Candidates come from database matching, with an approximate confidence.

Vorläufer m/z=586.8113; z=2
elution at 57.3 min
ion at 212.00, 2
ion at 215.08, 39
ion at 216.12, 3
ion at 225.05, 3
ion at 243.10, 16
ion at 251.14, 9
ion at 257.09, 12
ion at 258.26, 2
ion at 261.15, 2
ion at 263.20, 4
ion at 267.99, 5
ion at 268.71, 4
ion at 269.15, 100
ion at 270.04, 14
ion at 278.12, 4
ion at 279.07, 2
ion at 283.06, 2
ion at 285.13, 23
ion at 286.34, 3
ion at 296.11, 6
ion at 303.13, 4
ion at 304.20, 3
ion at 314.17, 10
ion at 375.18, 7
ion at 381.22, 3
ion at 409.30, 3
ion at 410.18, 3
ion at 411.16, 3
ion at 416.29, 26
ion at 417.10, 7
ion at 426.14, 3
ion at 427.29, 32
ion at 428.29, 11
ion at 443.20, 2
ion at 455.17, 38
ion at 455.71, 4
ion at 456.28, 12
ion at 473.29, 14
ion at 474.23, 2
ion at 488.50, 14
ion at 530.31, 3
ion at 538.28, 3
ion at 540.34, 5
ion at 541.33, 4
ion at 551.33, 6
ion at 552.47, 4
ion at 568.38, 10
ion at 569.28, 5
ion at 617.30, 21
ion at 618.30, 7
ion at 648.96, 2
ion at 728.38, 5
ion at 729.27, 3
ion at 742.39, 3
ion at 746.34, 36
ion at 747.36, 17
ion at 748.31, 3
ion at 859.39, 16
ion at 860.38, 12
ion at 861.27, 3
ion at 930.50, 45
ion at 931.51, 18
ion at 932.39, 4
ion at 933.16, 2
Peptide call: EIALEELAER (99%)
PTMs: none
Error: -0.4 ppm
Share of listed intensity explained: 42%
Bond coverage: 5 of 9
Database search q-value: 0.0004
Peptide ends: one end was not made by the enzyme
Order not fixed by the main ion series: E1-I2, E6-L7, A8-R10
Peak annotations: 930.50 (y(8)), 215.08 (a(2)), 746.34 (y(6)), 427.29 (b(4)), 617.30 (y(5)), 931.51 (y(8) isotope), 747.36 (y(6) isotope), 859.39 (y(7)), 243.10 (b(2)), 428.29 (b(4) isotope), 314.17 (b(3)), 618.30 (y(5) isotope), 375.18 (y(3)), 296.11 (b(3)-H2O), 728.38 (y(6)-H2O), 538.28 (b(5)-H2O), 225.05 (b(2)-H2O), 409.30 (b(4)-H2O)

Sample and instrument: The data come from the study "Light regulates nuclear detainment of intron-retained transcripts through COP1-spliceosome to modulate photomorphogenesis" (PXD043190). The sample under study is from Arabidopsis thaliana. The sample: genotype: DCS6 overexpression (YFP tag); treatment: immunoprecipitation bait DCS6 (YFP tag). Proteins were subjected to digestion with trypsin. Tandem mass spectra were obtained on Orbitrap Fusion by means of HCD fragmentation. Low-resolution MS/MS; allow 0.5 m/z on fragment masses.